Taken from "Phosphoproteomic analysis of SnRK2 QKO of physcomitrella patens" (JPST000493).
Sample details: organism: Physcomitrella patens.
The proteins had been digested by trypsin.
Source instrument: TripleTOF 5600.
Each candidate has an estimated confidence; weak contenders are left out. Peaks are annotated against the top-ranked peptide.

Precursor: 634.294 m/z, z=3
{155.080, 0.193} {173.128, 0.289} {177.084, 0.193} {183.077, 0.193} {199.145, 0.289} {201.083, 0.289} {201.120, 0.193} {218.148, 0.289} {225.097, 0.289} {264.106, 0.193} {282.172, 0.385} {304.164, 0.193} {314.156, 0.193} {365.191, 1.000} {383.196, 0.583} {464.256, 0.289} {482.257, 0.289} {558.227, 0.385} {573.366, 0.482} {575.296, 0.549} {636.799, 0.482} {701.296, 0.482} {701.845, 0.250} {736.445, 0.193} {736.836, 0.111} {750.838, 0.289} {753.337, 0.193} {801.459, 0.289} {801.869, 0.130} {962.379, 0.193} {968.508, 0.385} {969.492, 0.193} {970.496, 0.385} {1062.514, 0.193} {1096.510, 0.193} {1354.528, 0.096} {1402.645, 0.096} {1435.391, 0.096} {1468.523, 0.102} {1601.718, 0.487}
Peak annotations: 218.15 [y2]; 573.37 [y5]; 701.30 [y9++]; 750.84 [y10++]; 1601.72 [y11]; 201.08 [b2]; 201.12 [y2-NH3]; 183.08 [b2-H2O]; 383.20 [b4-H2O]; 482.26 [b5-H2O]
Assignment: EAVTVEQC(gsh)YIELAK
Confidence in the match: 35%
Other candidates: other, 65%
Observed mass: 1899.860 Da